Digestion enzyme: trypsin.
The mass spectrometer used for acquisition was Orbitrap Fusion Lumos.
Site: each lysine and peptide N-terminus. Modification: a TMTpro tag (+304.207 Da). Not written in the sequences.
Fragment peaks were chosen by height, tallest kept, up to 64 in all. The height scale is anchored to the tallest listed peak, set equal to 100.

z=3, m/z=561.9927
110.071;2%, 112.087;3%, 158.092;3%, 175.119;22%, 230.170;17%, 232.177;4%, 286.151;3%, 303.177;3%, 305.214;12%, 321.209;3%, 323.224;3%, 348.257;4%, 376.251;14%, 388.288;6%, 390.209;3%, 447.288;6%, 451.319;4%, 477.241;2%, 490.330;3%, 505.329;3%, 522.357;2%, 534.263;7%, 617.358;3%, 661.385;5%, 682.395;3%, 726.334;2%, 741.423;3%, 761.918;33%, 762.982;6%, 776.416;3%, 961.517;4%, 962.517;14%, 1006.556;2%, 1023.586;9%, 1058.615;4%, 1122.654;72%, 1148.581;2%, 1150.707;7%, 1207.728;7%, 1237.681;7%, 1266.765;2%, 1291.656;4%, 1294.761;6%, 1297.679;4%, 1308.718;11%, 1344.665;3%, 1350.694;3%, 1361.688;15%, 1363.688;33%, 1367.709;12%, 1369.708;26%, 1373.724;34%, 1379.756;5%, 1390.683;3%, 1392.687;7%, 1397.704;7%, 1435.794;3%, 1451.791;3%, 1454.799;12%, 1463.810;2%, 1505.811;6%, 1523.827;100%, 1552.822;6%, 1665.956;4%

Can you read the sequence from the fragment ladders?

The neutral mass calculated from the precursor m/z 561.9927 and charge 3+ is 1682.956 Da.

y series from the C-terminal end, starting value H2O + H+ (19.018):
y1 175.119: +156.101 = R
y2 303.177: +128.058 = Q
y3 390.209: +87.032 = S
y4 477.241: +87.032 = S
y5 534.263: +57.022 = G
y7 1023.586: +489.323 = possibly G + K(+304.21) (order not shown)
y8 1122.654: +99.068 = V
y9 1237.681: +115.027 = D
y10 1308.718: +71.037 = A
From the last y ion to the intact peptide (MH+): 375.25 = A with the terminal +304.21

b series (read from the N-terminus; start 1.007, a proton):
b1 376.251: +375.244 = A with the terminal +304.21
b2 447.288: +71.037 = A
b4 661.385: +214.097 = possibly D + V (order not shown)
b6 1150.707: +489.322 = possibly G + K(+304.21) (order not shown)
b7 1207.728: +57.021 = G
b8 1294.761: +87.033 = S
What is left from the last b ion to MH+ less water: 371.19 = residues left unassigned

Sequence with mass gaps: AADV<489.322>GSSQR.

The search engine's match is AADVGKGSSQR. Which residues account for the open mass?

489.322 = GK(tmtpro) (calculated 489.324)
Peptide mass: 1682.956 Da (calculated).

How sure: 99%
Peak labels: 112.087 = imm(R-NH3); 158.092 = y_1-NH3; 175.119 = y_1; 286.151 = y_2-NH3; 303.177 = y_2; 305.214 = whole tag; 348.257 = a_1; 376.251 = b_1; 390.209 = y_3; 447.288 = b_2; 477.241 = y_4; 534.263 = y_5; 661.385 = b_4; 682.395 = b_9-H2O++; 1006.556 = y_7-NH3; 1023.586 = y_7; 1122.654 = y_8; 1150.707 = b_6; 1207.728 = b_7; 1237.681 = y_9; 1266.765 = a_8; 1294.761 = b_8; 1308.718 = y_10